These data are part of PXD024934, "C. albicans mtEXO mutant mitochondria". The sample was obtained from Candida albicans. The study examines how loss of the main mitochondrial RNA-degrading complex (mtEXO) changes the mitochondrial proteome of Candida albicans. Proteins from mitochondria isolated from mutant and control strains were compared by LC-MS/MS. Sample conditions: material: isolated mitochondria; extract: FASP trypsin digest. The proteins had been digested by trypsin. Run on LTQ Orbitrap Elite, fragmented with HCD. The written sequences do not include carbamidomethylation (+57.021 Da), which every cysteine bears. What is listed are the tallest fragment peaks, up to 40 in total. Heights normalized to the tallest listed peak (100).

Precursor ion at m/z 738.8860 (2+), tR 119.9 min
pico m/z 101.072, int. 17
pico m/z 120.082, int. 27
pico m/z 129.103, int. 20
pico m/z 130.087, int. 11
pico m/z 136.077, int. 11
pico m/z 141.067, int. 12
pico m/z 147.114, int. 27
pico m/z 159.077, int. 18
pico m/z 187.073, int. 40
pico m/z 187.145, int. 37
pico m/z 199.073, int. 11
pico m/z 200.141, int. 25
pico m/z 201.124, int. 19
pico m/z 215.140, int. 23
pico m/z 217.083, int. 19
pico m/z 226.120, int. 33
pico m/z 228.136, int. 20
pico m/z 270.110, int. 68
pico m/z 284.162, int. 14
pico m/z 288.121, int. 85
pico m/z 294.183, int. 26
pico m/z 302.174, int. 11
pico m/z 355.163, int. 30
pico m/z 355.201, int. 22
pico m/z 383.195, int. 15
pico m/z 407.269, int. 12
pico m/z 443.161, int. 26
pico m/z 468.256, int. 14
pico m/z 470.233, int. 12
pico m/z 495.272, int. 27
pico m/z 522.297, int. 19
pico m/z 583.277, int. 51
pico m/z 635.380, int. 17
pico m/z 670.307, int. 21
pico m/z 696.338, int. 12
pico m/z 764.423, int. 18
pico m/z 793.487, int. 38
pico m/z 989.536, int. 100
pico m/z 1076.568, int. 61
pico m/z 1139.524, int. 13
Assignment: ADTLSPQELDIFK
Confidence in the match: 0.99
PTMs: none
Error: +4.5 ppm
Bond coverage: 10 of 12
Protein: Septin (CDC12, A0A1D8PCY5)
Position in protein: 174-186
Organism: Candida albicans
Residues the ladder does not order: A1-D2, P6-Q7
Fragment matches: 101.072: Imm-Q, 120.082: Imm-F, 129.103: y(1)-H2O, 130.087: y(1)-NH3, 147.114: y(1), 159.077: a(2), 187.073: b(2), 187.145: TL-CO internal, 199.073: DT-H2O internal, 201.124: LS internal, 215.140: TL internal, 217.083: DT internal, 226.120: PQ internal, 270.110: b(3)-H2O, 284.162: TLS-H2O internal, 288.121: b(3), 294.183: y(2), 302.174: TLS internal, 355.163: PQE internal, 383.195: b(4)-H2O, 407.269: y(3), 495.272: y(8)++, 522.297: y(4), 583.277: PQELD internal, 635.380: y(5), 764.423: y(6), 989.536: y(8), 1076.568: y(9)